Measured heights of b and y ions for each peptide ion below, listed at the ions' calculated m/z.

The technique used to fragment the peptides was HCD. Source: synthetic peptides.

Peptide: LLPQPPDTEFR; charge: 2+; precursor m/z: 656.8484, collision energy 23
227.175 30 b2
431.209 130 y7++
452.287 20 b4
543.764 999 y9++
552.278 10 y4
600.306 20 y10++
764.357 10 y6
861.410 280 y7
1086.521 60 y9

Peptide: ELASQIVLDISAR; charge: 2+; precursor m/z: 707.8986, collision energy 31
175.119 200 y1
243.134 340 b2
246.156 60 y2
314.171 120 b3
333.188 310 y3
401.203 50 b4
446.272 559 y4
529.262 70 b5
561.299 370 y5
642.346 40 b6
674.383 629 y6
773.452 999 y7
886.536 759 y8
969.525 30 b9
1014.594 290 y9
1101.626 470 y10
1172.663 450 y11

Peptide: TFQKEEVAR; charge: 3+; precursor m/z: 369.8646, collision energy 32
175.119 553 y1
246.156 400 y2
249.123 61 b2
345.224 476 y3
366.206 154 y6++
474.267 584 y4
503.769 46 y8++
603.310 999 y5
731.405 461 y6
859.463 15 y7

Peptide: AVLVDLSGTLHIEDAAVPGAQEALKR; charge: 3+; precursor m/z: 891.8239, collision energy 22
284.197 333 b3
485.277 999 y9++
605.849 166 y12++
767.909 333 b15++
803.428 500 b16++
852.955 333 y16++
969.562 999 b10
988.532 333 y19++
1032.048 333 y20++
1146.103 500 y22++

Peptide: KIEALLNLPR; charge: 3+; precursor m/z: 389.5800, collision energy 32
136.589 40 y2++
175.119 310 y1
242.186 50 b2
272.172 699 y2
371.229 80 b3
385.256 270 y3
442.266 250 b4
499.299 999 y4
555.350 410 b5
612.383 170 y5
668.434 60 b6
782.477 20 b7

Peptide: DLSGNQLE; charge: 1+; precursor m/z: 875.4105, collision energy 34
148.060 556 y1
229.118 793 b2
261.145 144 y2
316.150 525 b3
373.172 144 b4
389.203 165 y3
487.215 679 b5
503.246 51 y4
615.273 999 b6
728.357 144 b7

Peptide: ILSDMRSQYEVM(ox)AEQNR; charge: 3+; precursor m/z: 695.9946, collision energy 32
175.119 174 y1
227.175 362 b2
289.162 29 y2
314.207 29 b3
382.671 29 y6++
417.220 203 y3
432.206 14 y7++
546.263 232 y4
617.300 536 y5
764.336 203 y6
829.375 507 y13++
863.404 101 y7
886.888 87 y14++
899.411 362 b15++
930.404 999 y15++
986.946 319 y16++
992.447 29 y8
1094.530 58 b9
1223.573 116 b10

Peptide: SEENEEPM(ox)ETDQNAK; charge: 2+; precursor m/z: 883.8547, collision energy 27
147.113 30 y1
217.082 80 b2
218.150 30 y2
332.193 40 y3
346.124 60 b3
460.167 60 b4
460.251 50 y4
525.232 110 y9++
575.278 70 y5
589.210 170 b5
676.326 90 y6
711.296 40 y12++
718.253 200 b6
775.817 50 y13++
805.369 50 y7
952.404 20 y8
962.341 10 b8
1049.457 999 y9
1091.383 10 b9
1178.499 180 y10
1307.542 50 y11
1421.585 30 y12